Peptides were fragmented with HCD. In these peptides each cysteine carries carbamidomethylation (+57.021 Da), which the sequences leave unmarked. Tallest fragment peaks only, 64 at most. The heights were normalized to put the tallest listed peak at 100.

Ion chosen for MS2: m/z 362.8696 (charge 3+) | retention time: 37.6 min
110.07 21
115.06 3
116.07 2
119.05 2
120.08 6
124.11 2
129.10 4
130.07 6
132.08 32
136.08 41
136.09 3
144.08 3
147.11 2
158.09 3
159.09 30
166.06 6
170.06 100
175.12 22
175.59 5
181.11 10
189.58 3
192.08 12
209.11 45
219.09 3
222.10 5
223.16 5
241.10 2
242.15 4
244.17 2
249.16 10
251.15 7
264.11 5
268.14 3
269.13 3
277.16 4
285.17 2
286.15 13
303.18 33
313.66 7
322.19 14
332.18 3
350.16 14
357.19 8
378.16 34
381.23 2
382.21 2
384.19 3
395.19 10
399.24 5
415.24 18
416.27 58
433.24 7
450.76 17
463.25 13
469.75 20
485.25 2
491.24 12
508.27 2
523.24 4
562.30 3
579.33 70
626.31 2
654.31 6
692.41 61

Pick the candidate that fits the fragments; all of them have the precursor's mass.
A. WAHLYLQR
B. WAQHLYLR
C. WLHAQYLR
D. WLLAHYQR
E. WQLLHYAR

WAHLYLQR, listed as A.

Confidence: confident, 99%
Peaks accounted for: 579.33 is y4 | 692.41 is y5 | 416.27 is y3 | 209.11 is int AH | 136.08 is Imm-Y | 303.18 is y2 | 159.09 is Imm-W | 175.12 is y1 | 110.07 is Imm-H | 415.24 is y6 2+ | 450.76 is y7 2+ | 322.19 is int AHL | 286.15 is y2-NH3 | 249.16 is int LY-CO | 395.19 is b3 | 181.11 is int AH-CO | 357.19 is parent-NH3 3+ | 251.15 is int HL | 223.16 is int HL-CO | 399.24 is y3-NH3 | 242.15 is int LQ | 277.16 is int LY | 562.30 is y4-NH3 | 158.09 is y1-NH3 | 508.27 is b4 | 285.17 is y2-H2O | 485.25 is int AHLY